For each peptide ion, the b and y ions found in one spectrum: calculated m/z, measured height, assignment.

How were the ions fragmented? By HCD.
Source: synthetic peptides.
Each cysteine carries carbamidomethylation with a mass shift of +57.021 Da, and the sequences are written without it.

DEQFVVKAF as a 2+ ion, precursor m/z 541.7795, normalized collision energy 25
<peaks>
mz=166.086 int=410 = y1
mz=237.123 int=280 = y2
mz=245.077 int=559 = b2
mz=282.181 int=10 = y5²⁺
mz=365.218 int=709 = y3
mz=373.135 int=669 = b3
mz=419.745 int=280 = y7²⁺
mz=423.721 int=30 = b7²⁺
mz=459.240 int=50 = b8²⁺
mz=464.287 int=639 = y4
mz=520.204 int=390 = b4
mz=563.355 int=619 = y5
mz=619.272 int=350 = b5
mz=710.424 int=999 = y6
mz=718.341 int=250 = b6
mz=838.482 int=280 = y7
mz=846.436 int=30 = b7
mz=917.473 int=320 = b8
</peaks>

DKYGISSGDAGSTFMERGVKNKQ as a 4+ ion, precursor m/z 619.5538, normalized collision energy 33
<peaks>
mz=147.076 int=999 = y1
mz=195.111 int=30 = y3²⁺
mz=244.129 int=490 = b2
mz=275.171 int=80 = y2
mz=332.669 int=20 = b6²⁺
mz=389.214 int=60 = y3
mz=407.193 int=70 = b3
mz=412.889 int=20 = y10³⁺
mz=415.254 int=30 = y7²⁺
mz=446.571 int=10 = y11³⁺
mz=462.209 int=20 = b9²⁺
mz=464.214 int=80 = b4
mz=475.582 int=30 = y12³⁺
mz=479.775 int=20 = y8²⁺
mz=494.589 int=30 = y13³⁺
mz=517.309 int=40 = y4
mz=518.268 int=50 = y14³⁺
mz=545.295 int=90 = y9²⁺
mz=577.298 int=200 = b5
mz=618.830 int=200 = y10²⁺
mz=664.330 int=80 = b6
mz=669.353 int=180 = y11²⁺
mz=712.869 int=170 = y12²⁺
mz=741.380 int=500 = y13²⁺
mz=751.362 int=40 = b7
mz=776.899 int=200 = y14²⁺
mz=808.384 int=40 = b8
mz=834.412 int=100 = y15²⁺
mz=862.923 int=120 = y16²⁺
mz=906.439 int=50 = y17²⁺
mz=923.411 int=120 = b9
mz=949.955 int=50 = y18²⁺
mz=958.543 int=30 = y8
</peaks>

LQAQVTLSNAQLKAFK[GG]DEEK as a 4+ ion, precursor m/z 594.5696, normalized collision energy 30
<peaks>
mz=147.113 int=90 = y1
mz=242.150 int=210 = b2
mz=276.155 int=60 = y2
mz=313.187 int=70 = b3
mz=405.198 int=60 = y3
mz=441.246 int=200 = b4
mz=520.225 int=70 = y4
mz=540.314 int=200 = b5
mz=554.785 int=20 = y8²⁺
mz=611.327 int=120 = y9²⁺
mz=641.362 int=120 = b6
mz=675.357 int=130 = y10²⁺
mz=710.875 int=270 = y11²⁺
mz=762.363 int=60 = y5
mz=767.897 int=330 = y12²⁺
mz=811.413 int=999 = y13²⁺
mz=867.955 int=460 = y14²⁺
mz=909.431 int=110 = y6
mz=918.479 int=260 = y15²⁺
mz=968.013 int=90 = y16²⁺
mz=980.468 int=190 = y7
mz=1108.563 int=90 = y8
mz=1221.647 int=50 = y9
</peaks>

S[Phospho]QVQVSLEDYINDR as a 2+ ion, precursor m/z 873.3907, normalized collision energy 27
<peaks>
mz=175.119 int=70 = y1
mz=290.146 int=30 = y2
mz=296.064 int=130 = b2
mz=395.133 int=230 = b3
mz=404.189 int=140 = y3
mz=517.273 int=80 = y4
mz=523.191 int=110 = b4
mz=622.260 int=110 = b5
mz=676.328 int=60 = y11²⁺
mz=680.336 int=150 = y5
mz=725.862 int=40 = y12²⁺
mz=789.892 int=10 = y13²⁺
mz=795.363 int=170 = y6
mz=924.406 int=260 = y7
mz=1037.490 int=210 = y8
mz=1124.522 int=999 = y9
mz=1223.590 int=450 = y10
mz=1351.649 int=480 = y11
mz=1450.717 int=50 = y12
</peaks>

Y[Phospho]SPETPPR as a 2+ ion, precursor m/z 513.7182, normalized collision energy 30
<peaks>
mz=175.119 int=60 = y1
mz=272.172 int=30 = y2
mz=300.161 int=10 = y5²⁺
mz=331.069 int=40 = b2
mz=348.687 int=999 = y6²⁺
mz=369.224 int=460 = y3
mz=392.203 int=40 = y7²⁺
mz=470.272 int=370 = y4
mz=557.164 int=40 = b4
mz=599.315 int=170 = y5
mz=658.212 int=10 = b5
mz=696.367 int=410 = y6
mz=755.265 int=80 = b6
</peaks>

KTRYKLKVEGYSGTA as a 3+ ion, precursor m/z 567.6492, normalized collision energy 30
<peaks>
mz=191.103 int=240 = y2
mz=248.124 int=30 = y3
mz=386.251 int=20 = b3
mz=395.750 int=30 = b6²⁺
mz=459.798 int=70 = b7²⁺
mz=509.332 int=60 = b8²⁺
mz=573.853 int=60 = b9²⁺
mz=602.364 int=30 = b10²⁺
mz=677.409 int=40 = b5
mz=683.896 int=320 = b11²⁺
mz=727.412 int=390 = b12²⁺
mz=755.922 int=999 = b13²⁺
mz=790.493 int=40 = b6
mz=806.446 int=440 = b14²⁺
</peaks>

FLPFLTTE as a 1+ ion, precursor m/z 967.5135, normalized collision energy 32
<peaks>
mz=249.108 int=170 = y2
mz=261.160 int=220 = b2
mz=350.156 int=60 = y3
mz=358.213 int=999 = b3
mz=463.240 int=70 = y4
mz=505.281 int=280 = b4
mz=618.365 int=90 = b5
mz=707.361 int=569 = y6
mz=719.413 int=30 = b6
</peaks>

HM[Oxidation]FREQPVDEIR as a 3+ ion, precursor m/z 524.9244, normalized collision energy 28
<peaks>
mz=175.119 int=140 = y1
mz=285.102 int=160 = b2
mz=288.203 int=899 = y2
mz=294.639 int=50 = b4²⁺
mz=359.160 int=90 = b5²⁺
mz=364.701 int=110 = y6²⁺
mz=417.246 int=220 = y3
mz=423.190 int=330 = b6²⁺
mz=471.716 int=70 = b7²⁺
mz=521.250 int=100 = b8²⁺
mz=532.273 int=190 = y4
mz=571.302 int=30 = y9²⁺
mz=578.764 int=340 = b9²⁺
mz=631.341 int=70 = y5
mz=643.285 int=669 = b10²⁺
mz=644.836 int=949 = y10²⁺
mz=699.827 int=30 = b11²⁺
mz=718.354 int=999 = y11²⁺
mz=728.394 int=360 = y6
mz=845.372 int=70 = b6
</peaks>

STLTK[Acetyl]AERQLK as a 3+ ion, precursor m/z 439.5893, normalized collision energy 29
<peaks>
mz=147.113 int=140 = y1
mz=189.087 int=180 = b2
mz=260.197 int=20 = y2
mz=372.722 int=10 = y6²⁺
mz=388.255 int=10 = y3
mz=457.775 int=220 = y7²⁺
mz=508.298 int=889 = y8²⁺
mz=544.357 int=60 = y4
mz=564.840 int=999 = y9²⁺
mz=615.364 int=120 = y10²⁺
mz=673.399 int=60 = y5
mz=744.436 int=200 = y6
mz=914.542 int=90 = y7
mz=1015.589 int=40 = y8
</peaks>

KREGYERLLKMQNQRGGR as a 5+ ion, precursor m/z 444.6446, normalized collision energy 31
<peaks>
mz=175.119 int=205 = y1
mz=207.627 int=12 = b3²⁺
mz=223.135 int=12 = y4²⁺
mz=287.164 int=96 = y5²⁺
mz=289.162 int=156 = y3
mz=316.159 int=108 = y8³⁺
mz=344.186 int=554 = y6²⁺
mz=358.858 int=36 = y9³⁺
mz=382.552 int=12 = b9³⁺
mz=396.552 int=24 = y10³⁺
mz=408.215 int=855 = y7²⁺
mz=414.246 int=24 = b3
mz=425.251 int=72 = b10³⁺
mz=434.247 int=108 = y11³⁺
mz=460.241 int=84 = b7²⁺
mz=468.931 int=84 = b11³⁺
mz=471.267 int=24 = b4
mz=473.735 int=999 = y8²⁺
mz=486.281 int=60 = y12³⁺
mz=511.617 int=36 = b12³⁺
mz=516.783 int=108 = b8²⁺
mz=529.295 int=144 = y13³⁺
mz=537.783 int=241 = y9²⁺
mz=549.631 int=36 = b13³⁺
mz=573.322 int=277 = y5
mz=583.649 int=72 = y14³⁺
mz=594.325 int=48 = y10²⁺
mz=602.657 int=72 = y15³⁺
mz=637.372 int=253 = b10²⁺
mz=650.867 int=48 = y11²⁺
</peaks>